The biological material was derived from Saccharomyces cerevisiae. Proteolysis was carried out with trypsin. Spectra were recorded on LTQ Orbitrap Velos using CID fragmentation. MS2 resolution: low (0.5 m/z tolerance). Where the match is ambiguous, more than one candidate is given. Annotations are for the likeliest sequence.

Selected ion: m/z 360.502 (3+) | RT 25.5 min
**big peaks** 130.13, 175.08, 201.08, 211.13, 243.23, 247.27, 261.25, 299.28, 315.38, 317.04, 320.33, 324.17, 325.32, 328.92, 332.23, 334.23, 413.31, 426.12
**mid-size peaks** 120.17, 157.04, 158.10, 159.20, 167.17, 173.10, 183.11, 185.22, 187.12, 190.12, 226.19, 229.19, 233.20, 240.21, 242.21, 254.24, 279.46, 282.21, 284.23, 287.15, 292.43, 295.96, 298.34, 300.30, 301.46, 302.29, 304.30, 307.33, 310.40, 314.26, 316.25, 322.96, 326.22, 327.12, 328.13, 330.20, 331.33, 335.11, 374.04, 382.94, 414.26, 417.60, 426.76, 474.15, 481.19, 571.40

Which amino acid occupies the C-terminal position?
Arginine, written R.

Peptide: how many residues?
8 residues in total.

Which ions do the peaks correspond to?
Imm-W (159.20) | y1 (185.22) | a2 (201.08) | b2 (229.19) | y2 (299.28) | b5++ (334.23) | y3 (413.31) | y6++ (426.12) | b4 (481.19)

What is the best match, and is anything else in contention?
#1 DIHDWNNR(+10) (near certain)

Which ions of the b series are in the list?
b2, b4 and b5.